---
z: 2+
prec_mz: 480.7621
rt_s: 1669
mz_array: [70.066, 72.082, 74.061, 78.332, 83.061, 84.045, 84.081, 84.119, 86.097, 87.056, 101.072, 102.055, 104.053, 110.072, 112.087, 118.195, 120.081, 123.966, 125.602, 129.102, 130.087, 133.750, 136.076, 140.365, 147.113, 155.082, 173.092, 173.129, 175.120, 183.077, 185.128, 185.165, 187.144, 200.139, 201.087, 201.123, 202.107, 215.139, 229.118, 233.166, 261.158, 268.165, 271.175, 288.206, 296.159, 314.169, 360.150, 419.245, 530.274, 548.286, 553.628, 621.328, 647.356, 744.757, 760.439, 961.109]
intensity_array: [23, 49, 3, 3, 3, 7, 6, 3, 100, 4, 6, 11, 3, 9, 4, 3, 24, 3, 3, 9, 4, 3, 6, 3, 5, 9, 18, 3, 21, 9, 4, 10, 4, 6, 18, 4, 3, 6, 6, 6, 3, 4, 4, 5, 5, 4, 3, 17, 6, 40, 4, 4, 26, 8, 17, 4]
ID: EALVEMLR
Chance of being right: 99%
Runners-up: none close
PTMs: none
Elemental formula: C41H73N11O13S
Calculated mass: 959.5110 Da
Precursor mass error: -1.4 ppm
Explained intensity: 66%
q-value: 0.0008
From protein: DEAH-box RNA/DNA helicase, putative (BN1205_009850, B9QI34)
Protein positions: 1771-1778
Ion assignments: 72.08 imm(V), 84.05 imm(E-H2O), 86.10 imm(L/I), 102.06 a1, 104.05 imm(M), 112.09 imm(R-NH3), 173.09 a2, 175.12 y1, 183.08 b2-H2O, 185.13 int AL, 201.09 b2, 201.12 int VE-CO, 229.12 int VE, 271.18 y2-NH3, 288.21 y2, 296.16 b3-H2O, 314.17 b3, 419.25 y3, 530.27 y4-H2O, 548.29 y4, 647.36 y5, 760.44 y6

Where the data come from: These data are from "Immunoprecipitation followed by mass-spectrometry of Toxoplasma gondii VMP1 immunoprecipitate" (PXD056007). The sample derives from Toxoplasma gondii RH. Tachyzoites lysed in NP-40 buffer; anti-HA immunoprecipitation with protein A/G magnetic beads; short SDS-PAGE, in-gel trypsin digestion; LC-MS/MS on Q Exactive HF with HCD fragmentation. The sample: strain: RH TIR1; material: tachyzoites grown in human foreskin fibroblasts; genotype: VMP1 auxin-inducible degron, HA-tagged; treatment: no auxin (IAA); time: 48 h post-infection; extract: anti-HA immunoprecipitate. The digestion used trypsin. Instrument: Q Exactive HF (fragmentation by HCD).